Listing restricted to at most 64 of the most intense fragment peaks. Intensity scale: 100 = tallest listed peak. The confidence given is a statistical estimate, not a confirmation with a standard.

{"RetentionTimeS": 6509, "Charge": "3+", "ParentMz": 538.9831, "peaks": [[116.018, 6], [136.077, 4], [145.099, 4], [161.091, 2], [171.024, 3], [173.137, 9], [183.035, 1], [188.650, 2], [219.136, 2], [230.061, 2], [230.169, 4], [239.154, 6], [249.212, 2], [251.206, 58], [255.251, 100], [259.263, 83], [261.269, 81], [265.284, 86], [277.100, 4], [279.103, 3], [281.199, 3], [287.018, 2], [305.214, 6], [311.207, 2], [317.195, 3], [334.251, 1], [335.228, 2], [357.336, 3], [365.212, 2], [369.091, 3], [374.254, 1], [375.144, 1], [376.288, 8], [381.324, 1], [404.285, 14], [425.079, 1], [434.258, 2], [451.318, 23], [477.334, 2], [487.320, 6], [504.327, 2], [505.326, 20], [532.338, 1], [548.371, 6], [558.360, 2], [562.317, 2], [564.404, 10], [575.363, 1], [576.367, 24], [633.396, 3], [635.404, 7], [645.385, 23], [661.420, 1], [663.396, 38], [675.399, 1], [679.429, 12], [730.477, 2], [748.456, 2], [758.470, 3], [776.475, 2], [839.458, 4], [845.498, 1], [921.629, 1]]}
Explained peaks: {"y1 +K[TMTpro]": 451.318, "y2 +L": 564.404, "y3 +D": 679.429, "y4 +C[Carbamidomethyl]": 839.458, "b1 +[TMTpro]-V": 404.285, "b2 +T": 505.326, "b3 +A": 576.367, "b4 +S": 663.396, "b5 +L": 776.475, "y3-H2O": 661.420, "b2-H2O": 487.320, "b3-H2O": 558.360, "b4-H2O": 645.385, "b5-H2O": 758.470, "a1": 376.288, "a2": 477.334, "a3": 548.371, "a4": 635.404, "intact tag": 305.214}
Putative peptide: [TMTpro]-VTASLC[Carbamidomethyl]DLK[TMTpro]
Match confidence: 0.99
Theoretical neutral mass: 1613.9308 Da; Share of listed intensity explained: 29%; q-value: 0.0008; Neutral mass: 1613.927 Da

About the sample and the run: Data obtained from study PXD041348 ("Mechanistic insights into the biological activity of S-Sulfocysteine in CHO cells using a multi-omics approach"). Sample organism: Cricetulus griseus. Digestion enzyme: trypsin. Run on timsTOF Pro.